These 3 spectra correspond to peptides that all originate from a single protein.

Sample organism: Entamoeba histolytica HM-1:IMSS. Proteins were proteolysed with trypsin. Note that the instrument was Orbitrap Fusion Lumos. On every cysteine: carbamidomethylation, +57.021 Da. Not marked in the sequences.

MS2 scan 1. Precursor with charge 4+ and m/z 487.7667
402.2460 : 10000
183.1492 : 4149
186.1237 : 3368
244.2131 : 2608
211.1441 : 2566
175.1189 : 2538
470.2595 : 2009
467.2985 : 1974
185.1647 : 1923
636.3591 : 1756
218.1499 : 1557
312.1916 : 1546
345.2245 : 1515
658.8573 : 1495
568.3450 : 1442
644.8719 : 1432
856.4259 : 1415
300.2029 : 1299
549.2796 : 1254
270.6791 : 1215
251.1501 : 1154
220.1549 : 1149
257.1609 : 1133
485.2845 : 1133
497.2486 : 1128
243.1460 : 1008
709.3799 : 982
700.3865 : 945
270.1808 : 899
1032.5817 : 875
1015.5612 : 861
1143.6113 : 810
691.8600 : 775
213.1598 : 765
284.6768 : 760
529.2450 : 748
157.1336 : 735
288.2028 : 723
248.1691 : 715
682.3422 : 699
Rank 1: AGKPITPLLHGGEQM[Oxidation]GGLR
Chance of being right: 99%
Could also be: n/a
Peak annotations:
y1 +R	175.1189
y2 +L	288.2028
y3 +G	345.2245
y4 +G	402.2460
y5 +M[Oxidation]	549.2796
y10^2+	529.2450
b3 +AGK	257.1609
b5 +PI	467.2985
b6 +T	568.3450
b6^2+	284.6768
b13^2+	636.3591
b14^2+ +Q	700.3865
y5-CH4SO	485.2845
y9-CH4SO	856.4259
y10-CH4SO^2+	497.2486
y13-NH3^2+	682.3422
int. PIT	312.1916

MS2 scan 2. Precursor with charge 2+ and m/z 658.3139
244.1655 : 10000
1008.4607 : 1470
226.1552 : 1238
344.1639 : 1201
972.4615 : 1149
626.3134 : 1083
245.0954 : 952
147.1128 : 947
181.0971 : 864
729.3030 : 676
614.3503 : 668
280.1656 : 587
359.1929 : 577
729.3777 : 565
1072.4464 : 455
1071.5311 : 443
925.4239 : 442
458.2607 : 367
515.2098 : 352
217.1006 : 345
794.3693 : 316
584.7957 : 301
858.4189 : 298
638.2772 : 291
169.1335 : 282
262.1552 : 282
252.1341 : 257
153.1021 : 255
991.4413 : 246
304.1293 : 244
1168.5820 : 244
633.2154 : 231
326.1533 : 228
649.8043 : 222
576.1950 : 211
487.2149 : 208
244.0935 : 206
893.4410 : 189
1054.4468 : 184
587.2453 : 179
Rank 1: M[Oxidation]PVNEDGVVDPK
Chance of being right: 99%
Could also be: n/a
Peak annotations:
y1 +K	147.1128
y2 +P	244.1655
y3 +D	359.1929
y4 +V	458.2607
y6 +GV	614.3503
y7 +D	729.3777
y8 +E	858.4189
y9 +N	972.4615
y10 +V	1071.5311
y11 +P	1168.5820
y11^2+	584.7957
b2 +M[Oxidation]P	245.0954
b3 +V	344.1639
b5 +NE	587.2453
y2-H2O	226.1552
b2-CH4SO	181.0971
b3-CH4SO	280.1656
b3-H2O	326.1533
b6-CH4SO	638.2772
b8-CH4SO	794.3693
b9-CH4SO	893.4410
b10-CH4SO	1008.4607
b10-H2O	1054.4468
a2	217.1006
precursor-CH4SO^2+	626.3134
precursor-NH3^2+	649.8043
int. NE	244.0935

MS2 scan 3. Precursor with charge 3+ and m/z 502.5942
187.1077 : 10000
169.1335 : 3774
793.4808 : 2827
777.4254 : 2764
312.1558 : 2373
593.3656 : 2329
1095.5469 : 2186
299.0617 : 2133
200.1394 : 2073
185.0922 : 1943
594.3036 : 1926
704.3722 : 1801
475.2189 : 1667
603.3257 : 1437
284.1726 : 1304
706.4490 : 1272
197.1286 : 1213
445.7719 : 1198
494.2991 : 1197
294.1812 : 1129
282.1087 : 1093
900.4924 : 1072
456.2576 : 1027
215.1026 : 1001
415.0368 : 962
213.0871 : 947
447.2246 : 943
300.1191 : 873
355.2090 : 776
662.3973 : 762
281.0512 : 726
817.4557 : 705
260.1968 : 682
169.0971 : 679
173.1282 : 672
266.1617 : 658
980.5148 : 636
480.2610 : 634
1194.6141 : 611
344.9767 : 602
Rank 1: DVPVDYLTFTAHK
Chance of being right: 99%
Could also be: n/a
Peak annotations:
y2 +HK	284.1726
y3 +A	355.2090
y4 +T	456.2576
y5 +F	603.3257
y6 +T	704.3722
y7 +L	817.4557
y8 +Y	980.5148
y9 +D	1095.5469
y10 +V	1194.6141
b2 +DV	215.1026
b3 +P	312.1558
y2-H2O	266.1617
a2	187.1077
int. PVDY	475.2189
Likely also present: DPSLVAYLK, charge 2, m/z 503.28; its peaks: b2 213.0871, y2 260.1968, b3 300.1191, y4 494.2991, y5 593.3656, y6 706.4490, y7 793.4808

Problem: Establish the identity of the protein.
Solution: cysteine desulfurase (EHI_136380, A0A8U0WPM8).

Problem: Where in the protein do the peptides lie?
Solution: MPVNEDGVVDPK (126-137), DVPVDYLTFTAHK (196-208), AGKPITPLLHGGEQMGGLR (222-240).

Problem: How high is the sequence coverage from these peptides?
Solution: The peptides cover 44 of the 390 residues, i.e. 11%.